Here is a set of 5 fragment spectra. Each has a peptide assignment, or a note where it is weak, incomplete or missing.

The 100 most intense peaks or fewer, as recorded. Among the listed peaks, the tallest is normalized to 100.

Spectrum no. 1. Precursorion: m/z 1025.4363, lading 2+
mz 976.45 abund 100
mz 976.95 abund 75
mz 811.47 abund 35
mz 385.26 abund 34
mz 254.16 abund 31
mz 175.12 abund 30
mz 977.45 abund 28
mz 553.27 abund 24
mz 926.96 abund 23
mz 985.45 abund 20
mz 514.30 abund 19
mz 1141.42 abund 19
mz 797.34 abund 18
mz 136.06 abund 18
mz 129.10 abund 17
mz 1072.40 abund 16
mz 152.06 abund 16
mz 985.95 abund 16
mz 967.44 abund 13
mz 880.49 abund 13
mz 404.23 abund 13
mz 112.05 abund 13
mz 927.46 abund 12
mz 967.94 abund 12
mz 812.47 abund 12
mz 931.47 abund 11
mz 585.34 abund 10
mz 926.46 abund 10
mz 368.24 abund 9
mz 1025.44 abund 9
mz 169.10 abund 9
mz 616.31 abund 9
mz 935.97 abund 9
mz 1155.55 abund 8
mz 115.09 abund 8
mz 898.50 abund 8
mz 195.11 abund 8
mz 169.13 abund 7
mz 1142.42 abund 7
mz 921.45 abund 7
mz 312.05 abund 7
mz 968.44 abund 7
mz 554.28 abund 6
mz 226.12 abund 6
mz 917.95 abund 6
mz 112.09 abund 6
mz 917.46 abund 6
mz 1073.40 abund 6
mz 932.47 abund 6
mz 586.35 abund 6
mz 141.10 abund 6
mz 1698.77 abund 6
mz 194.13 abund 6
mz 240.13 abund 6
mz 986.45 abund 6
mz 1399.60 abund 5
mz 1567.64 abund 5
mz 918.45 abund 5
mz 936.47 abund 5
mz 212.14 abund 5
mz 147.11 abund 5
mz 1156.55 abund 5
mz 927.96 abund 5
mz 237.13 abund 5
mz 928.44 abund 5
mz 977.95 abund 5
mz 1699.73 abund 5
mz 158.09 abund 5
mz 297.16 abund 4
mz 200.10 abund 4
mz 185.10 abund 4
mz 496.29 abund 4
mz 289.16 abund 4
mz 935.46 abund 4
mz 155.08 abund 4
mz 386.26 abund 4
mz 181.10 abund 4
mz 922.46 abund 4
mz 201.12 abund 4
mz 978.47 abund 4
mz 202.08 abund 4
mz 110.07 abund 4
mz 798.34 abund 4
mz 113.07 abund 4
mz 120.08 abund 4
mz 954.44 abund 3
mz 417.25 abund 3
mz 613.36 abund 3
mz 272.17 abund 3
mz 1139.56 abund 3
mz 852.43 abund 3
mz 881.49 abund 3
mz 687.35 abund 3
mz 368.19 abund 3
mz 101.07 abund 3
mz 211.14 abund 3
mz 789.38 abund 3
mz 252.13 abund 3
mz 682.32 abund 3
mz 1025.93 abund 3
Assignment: PRPSDEDC(+57.02)DS(+79.97)PTVEPLR
Confidence: very strong
Chemical formula: C80H129N24O35PS
Error: +3.4 ppm
Identified fragments: immonium R-17 112.09, y1-17 158.09, y1 175.12, TV internal 201.12, PL internal 211.14, b2-17 237.13, b2 254.16, y3 385.26, y3 isotope 386.26, y4-18 496.29, y4 514.30, b5 553.27, b5 isotope 554.28, y5 613.36, b6 682.32, b7 797.34, b7 isotope 798.34, y7 811.47, y7 isotope 812.47, y8-98 880.49, y8-98 isotope 881.49, prec-98^2+ 976.45, prec-98^2+ isotope 976.95, prec-98^2+ 2nd isotope 977.45, prec-98^2+ 3rd isotope 977.95, y8 978.47, prec^2+ 1025.44, prec^2+ isotope 1025.93, b9 1072.40, b9 isotope 1073.40, b10-98 1141.42, b10-98 isotope 1142.42, y10-98 1155.55, y10-98 isotope 1156.55, b14-98 1567.64

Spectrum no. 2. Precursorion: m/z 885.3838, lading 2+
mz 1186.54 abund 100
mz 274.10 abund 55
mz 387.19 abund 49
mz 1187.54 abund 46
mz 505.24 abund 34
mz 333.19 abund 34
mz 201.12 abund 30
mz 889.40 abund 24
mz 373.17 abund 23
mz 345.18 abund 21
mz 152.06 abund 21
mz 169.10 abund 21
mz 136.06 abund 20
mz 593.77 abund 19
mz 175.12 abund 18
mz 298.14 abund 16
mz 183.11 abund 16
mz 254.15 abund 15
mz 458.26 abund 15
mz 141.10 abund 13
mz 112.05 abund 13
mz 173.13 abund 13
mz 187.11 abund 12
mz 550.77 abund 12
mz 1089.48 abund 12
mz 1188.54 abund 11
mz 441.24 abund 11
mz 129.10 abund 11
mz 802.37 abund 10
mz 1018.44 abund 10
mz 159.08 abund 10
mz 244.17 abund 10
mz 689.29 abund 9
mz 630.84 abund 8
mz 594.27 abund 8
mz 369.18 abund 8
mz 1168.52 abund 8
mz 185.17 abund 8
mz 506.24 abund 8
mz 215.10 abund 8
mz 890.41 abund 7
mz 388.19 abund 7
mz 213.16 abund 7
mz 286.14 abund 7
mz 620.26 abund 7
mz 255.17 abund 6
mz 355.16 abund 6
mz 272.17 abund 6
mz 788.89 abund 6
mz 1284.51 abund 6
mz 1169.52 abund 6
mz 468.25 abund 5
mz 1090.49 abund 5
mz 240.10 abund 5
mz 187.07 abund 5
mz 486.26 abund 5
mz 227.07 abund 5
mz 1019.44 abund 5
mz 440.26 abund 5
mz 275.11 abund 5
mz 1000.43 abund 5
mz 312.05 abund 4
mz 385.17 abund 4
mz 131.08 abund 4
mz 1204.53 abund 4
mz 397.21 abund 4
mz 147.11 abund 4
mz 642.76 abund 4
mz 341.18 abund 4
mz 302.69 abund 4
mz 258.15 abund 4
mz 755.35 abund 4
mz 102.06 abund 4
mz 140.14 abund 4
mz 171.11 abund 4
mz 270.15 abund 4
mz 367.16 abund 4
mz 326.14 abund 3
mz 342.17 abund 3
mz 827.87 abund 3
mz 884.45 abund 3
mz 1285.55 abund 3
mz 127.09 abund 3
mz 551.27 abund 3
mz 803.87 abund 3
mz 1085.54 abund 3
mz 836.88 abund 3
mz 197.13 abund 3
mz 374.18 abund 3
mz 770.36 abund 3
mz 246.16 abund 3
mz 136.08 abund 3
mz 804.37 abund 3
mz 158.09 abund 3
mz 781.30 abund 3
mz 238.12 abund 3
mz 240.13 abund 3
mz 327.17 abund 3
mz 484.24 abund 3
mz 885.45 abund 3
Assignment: LSADVPAESLS(+79.97)DGDSAR
Confidence: strong
Also possible: LSADVPAES(+79.97)LSDGDSAR [very weak]
Positional isomers that this scan does not fully resolve.
Chemical formula: C68H113N20O33P
Error: +0.8 ppm
Identified fragments, taking the likeliest candidate: immonium E 102.06, SA-28 internal 131.08, PA-28 internal 141.10, y1-17 158.09, SA internal 159.08, PA internal 169.10, a2 173.13, y1 175.12, b2-18 183.11, AD internal 187.07, DV-28 internal 187.11, VP internal 197.13, b2 201.12, DV internal 215.10, a3 244.17, y2 246.16, b3-18 254.15, SAD internal 274.10, SAD internal isotope 275.11, ADV internal 286.14, PAE internal 298.14, y3 333.19, b4-18 369.18, SADV internal 373.17, SADV internal isotope 374.18, PAES internal 385.17, b4 387.19, b4 isotope 388.19, VPAE internal 397.21, a5 458.26, b5-18 468.25, b5 486.26, y5 505.24, y5 isotope 506.24, y12-98^2+ 593.77, y12-98^2+ isotope 594.27, y6 620.26, y12^2+ 642.76, y7-98 689.29, y8-98 802.37, y9-98 889.40, y9-98 isotope 890.41, y10-98 1018.44, y10-98 isotope 1019.44, y11-98 1089.48, y11-98 isotope 1090.49, y12-98 1186.54, y12-98 isotope 1187.54, y12-98 2nd isotope 1188.54, y12 1284.51

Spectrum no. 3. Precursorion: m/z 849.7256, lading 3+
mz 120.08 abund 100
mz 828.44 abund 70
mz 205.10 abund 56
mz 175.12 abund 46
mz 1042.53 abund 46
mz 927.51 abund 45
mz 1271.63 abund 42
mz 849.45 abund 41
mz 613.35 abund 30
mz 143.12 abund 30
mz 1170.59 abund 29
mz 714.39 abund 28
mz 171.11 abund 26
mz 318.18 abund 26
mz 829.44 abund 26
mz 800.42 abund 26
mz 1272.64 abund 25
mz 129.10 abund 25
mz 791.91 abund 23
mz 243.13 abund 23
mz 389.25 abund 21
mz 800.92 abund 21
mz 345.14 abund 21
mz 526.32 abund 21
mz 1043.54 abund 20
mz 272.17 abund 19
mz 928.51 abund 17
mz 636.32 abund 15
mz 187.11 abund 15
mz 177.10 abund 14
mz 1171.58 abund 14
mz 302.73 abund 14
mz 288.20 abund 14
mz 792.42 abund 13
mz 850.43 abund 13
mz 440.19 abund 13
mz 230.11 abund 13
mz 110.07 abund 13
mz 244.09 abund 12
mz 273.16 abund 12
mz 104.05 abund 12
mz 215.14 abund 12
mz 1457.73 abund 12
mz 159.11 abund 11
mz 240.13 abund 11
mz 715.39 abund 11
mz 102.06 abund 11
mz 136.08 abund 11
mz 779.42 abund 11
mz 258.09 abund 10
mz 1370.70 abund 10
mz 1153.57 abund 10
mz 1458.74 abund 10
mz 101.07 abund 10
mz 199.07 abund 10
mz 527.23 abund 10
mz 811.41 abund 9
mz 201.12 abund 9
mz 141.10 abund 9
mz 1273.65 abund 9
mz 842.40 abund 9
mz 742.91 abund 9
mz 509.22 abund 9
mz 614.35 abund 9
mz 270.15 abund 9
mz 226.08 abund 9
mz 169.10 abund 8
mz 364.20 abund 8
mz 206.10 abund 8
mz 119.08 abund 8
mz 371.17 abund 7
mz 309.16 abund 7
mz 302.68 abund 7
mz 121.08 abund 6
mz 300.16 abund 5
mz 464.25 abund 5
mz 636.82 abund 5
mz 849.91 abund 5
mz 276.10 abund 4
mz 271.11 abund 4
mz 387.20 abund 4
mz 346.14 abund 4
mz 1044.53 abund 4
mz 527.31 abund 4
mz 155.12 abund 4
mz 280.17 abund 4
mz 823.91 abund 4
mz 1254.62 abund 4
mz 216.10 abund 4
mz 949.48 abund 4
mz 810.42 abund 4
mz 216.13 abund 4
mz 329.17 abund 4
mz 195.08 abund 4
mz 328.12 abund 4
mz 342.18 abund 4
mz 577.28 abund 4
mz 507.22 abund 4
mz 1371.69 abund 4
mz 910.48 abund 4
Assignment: no confident match

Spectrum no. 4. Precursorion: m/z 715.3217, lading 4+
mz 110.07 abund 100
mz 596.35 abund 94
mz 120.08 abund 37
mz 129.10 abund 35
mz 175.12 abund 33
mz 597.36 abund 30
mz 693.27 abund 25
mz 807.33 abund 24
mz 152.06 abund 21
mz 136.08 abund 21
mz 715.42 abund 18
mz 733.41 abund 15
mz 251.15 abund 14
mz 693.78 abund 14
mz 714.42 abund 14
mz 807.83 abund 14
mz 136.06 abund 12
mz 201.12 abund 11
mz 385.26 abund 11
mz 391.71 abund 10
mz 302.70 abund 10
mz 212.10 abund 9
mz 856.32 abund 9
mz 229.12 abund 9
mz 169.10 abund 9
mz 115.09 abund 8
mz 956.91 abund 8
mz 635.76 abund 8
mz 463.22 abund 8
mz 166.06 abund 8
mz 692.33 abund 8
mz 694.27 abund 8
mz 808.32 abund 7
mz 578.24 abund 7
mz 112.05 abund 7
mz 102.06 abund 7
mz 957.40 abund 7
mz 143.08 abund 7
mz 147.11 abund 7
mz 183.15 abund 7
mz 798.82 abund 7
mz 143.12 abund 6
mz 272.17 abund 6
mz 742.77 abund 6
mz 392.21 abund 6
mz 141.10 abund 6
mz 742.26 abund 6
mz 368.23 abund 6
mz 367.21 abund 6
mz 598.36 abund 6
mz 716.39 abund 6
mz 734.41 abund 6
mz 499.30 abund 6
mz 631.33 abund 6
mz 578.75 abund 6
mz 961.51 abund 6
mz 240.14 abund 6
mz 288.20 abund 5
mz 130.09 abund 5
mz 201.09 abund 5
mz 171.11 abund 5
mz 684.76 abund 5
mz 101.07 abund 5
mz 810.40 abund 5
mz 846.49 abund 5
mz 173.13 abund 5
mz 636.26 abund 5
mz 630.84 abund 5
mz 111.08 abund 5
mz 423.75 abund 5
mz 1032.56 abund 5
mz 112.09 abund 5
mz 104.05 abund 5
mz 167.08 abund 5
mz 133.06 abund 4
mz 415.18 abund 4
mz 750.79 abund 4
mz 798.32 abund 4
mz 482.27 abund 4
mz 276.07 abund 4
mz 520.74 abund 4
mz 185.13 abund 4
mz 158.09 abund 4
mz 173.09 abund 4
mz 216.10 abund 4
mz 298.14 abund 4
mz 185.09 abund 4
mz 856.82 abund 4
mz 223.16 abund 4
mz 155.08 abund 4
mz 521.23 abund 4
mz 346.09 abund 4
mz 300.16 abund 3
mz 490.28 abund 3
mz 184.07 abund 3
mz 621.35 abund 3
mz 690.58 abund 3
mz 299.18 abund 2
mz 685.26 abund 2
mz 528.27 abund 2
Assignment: LGYRNS(+79.97)HDDDDDIDLADLHPNPLR at M+2
Confidence: very strong
Chemical formula: C117H179N36O46P
Identified fragments: immonium H 110.07, immonium H isotope 111.08, immonium R-17 112.09, immonium Y 136.08, a2 143.12, y1-17 158.09, b2 171.11, y1 175.12, LA internal 185.13, DI-28 internal 201.12, PN internal 212.10, LH-28 internal 223.16, DI internal 229.12, LH internal 251.15, y2 288.20, DLA internal 300.16, DDD internal 346.09, y6^2+ 367.21, y3-17 368.23, y3 385.26, DLAD internal 415.18, y7^2+ 423.75, b8-98^2+ 463.22, y4-17 482.27, b4 490.28, y4 499.30, b9-98^2+ 520.74, b9-98^2+ isotope 521.23, b10-98^2+ 578.24, b10-98^2+ isotope 578.75, y5 596.35, y5 isotope 597.36, y5 2nd isotope 598.36, y11^2+ 630.84, y11^2+ isotope 631.33, b11-98^2+ 635.76, b11-98^2+ isotope 636.26, b12-98^2+ 693.27, b12-98^2+ isotope 693.78, b12-98^2+ 2nd isotope 694.27, y6 733.41, y6 isotope 734.41, b12^2+ 742.26, b12^2+ isotope 742.77, b14-98^2+ 807.33, b14-98^2+ isotope 807.83, b14-98^2+ 2nd isotope 808.32, b7-98 810.40, y7 846.49, b14^2+ 856.32, b14^2+ isotope 856.82, b17-98^2+ 956.91, b17-98^2+ isotope 957.40, y8 961.51, y9 1032.56

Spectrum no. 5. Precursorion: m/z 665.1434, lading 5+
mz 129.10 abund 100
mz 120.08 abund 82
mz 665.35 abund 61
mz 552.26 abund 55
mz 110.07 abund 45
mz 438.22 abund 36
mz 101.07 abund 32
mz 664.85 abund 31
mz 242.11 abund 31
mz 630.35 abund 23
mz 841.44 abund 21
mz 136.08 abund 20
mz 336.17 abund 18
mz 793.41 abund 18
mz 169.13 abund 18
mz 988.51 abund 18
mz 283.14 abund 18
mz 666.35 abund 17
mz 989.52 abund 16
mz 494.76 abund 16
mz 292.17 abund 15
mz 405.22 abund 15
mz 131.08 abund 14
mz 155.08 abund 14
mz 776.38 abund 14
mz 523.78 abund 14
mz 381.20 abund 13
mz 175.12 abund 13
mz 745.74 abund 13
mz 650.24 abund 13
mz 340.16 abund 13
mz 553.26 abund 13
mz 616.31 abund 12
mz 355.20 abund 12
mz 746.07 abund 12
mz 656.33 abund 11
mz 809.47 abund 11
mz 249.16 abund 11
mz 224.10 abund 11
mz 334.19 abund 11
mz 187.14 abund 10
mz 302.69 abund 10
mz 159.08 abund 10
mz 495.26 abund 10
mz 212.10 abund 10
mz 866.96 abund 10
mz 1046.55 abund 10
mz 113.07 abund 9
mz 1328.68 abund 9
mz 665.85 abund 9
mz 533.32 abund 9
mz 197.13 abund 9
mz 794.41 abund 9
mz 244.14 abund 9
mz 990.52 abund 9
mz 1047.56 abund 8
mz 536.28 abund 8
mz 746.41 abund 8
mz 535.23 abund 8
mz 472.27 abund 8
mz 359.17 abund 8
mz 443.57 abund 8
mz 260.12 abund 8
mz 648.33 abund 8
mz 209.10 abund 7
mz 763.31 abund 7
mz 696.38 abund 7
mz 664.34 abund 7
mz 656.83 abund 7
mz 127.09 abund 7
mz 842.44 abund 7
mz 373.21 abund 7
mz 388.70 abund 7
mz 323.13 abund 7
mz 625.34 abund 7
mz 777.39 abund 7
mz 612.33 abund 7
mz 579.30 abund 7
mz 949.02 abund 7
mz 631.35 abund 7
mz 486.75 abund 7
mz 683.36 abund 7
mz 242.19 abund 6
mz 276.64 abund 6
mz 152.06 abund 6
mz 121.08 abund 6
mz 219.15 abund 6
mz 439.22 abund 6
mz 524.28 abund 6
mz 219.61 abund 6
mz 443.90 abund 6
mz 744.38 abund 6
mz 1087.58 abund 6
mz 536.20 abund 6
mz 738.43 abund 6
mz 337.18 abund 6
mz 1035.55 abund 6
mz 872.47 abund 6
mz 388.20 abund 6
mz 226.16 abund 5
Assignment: GTTLKEPNFVLYKPVHAPGQGPVQLNGHS(+79.97)R
Confidence: very strong
Chemical formula: C146H230N43O44P
Error: -0.4 ppm
Identified fragments: immonium Q 101.07, immonium H 110.07, immonium F 120.08, immonium F isotope 121.08, PG-28 internal 127.09, a2 131.08, immonium Y 136.08, PG internal 155.08, b2 159.08, PV-28 internal 169.13, y1 175.12, PV internal 197.13, HA internal 209.10, PN internal 212.10, y4-98^2+ 219.61, KP internal 226.16, b3-18 242.11, LK internal 242.19, y2-98 244.14, b3 260.12, y5-98^2+ 276.64, PGQ internal 283.14, YK internal 292.17, PVH internal 334.19, PGQG internal 340.16, b4-18 355.20, PNF internal 359.17, b4 373.21, y3-98 381.20, PVHA internal 405.22, y4-98 438.22, y4-98 isotope 439.22, TLKE internal 472.27, b9^2+ 494.76, b9^2+ isotope 495.26, y10-98^2+ 523.78, y10-98^2+ isotope 524.28, y4 536.20, PGQGPV internal 536.28, y5-98 552.26, b6-18 612.33, y12-98^2+ 616.31, b6 630.35, b6 isotope 631.35, y5 650.24, b21^3+ 745.74, b21^3+ isotope 746.07, b21^3+ 2nd isotope 746.41, y7-98 793.41, y7-98 isotope 794.41, b8 841.44, b8 isotope 842.44, y17-98^2+ 866.96, b9 988.51, b9 isotope 989.52, b9 2nd isotope 990.52, y10-98 1046.55, y10-98 isotope 1047.56, b10 1087.58, y13-98 1328.68

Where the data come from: In terms of species, the sample is from Neurospora crassa. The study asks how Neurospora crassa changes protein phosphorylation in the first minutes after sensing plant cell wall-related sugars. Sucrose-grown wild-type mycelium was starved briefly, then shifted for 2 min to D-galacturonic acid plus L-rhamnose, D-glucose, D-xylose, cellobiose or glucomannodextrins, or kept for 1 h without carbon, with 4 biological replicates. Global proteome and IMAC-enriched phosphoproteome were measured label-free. Instrument: Q Exactive.